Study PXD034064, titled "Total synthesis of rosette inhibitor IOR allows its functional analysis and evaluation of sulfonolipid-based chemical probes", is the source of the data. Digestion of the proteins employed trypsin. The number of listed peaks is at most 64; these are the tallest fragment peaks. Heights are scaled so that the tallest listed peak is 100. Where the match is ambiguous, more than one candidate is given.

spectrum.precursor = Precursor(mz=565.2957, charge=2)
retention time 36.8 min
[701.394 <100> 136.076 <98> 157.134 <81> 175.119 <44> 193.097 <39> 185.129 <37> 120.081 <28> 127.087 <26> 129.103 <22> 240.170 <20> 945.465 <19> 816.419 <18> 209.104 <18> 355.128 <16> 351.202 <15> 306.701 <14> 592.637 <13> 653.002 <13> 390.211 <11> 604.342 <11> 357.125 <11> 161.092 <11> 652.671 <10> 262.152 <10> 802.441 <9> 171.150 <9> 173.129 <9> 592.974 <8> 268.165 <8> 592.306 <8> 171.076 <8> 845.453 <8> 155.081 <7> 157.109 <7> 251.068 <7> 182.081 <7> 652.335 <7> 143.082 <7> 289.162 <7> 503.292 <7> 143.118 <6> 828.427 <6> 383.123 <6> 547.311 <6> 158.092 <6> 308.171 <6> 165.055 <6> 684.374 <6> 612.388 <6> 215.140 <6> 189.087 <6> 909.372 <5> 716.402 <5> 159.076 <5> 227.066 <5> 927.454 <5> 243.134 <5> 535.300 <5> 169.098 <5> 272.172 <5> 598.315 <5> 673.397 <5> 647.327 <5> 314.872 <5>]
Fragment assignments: y1 175.119, y2 262.152, y3 390.211, y4 503.292, y5 604.342, y6 701.394, y6^2 351.202, y7 816.419, y8 945.465, b2 185.129, y1-18 157.109, y1-17 158.092, y6-17 684.374, y8-18 927.454, a2 157.134
Possible peptides: {"ALEDPTIQSR": "99%"}
Modified residues: none
Backbone bonds with an ion: 8 of 9
Protein: STIP protein (PTSG_09390, F2UMH5)
Protein's organism: Salpingoeca rosetta
Precursor neutral mass: 1128.577 Da
Residues whose order the peaks leave open: A1-L2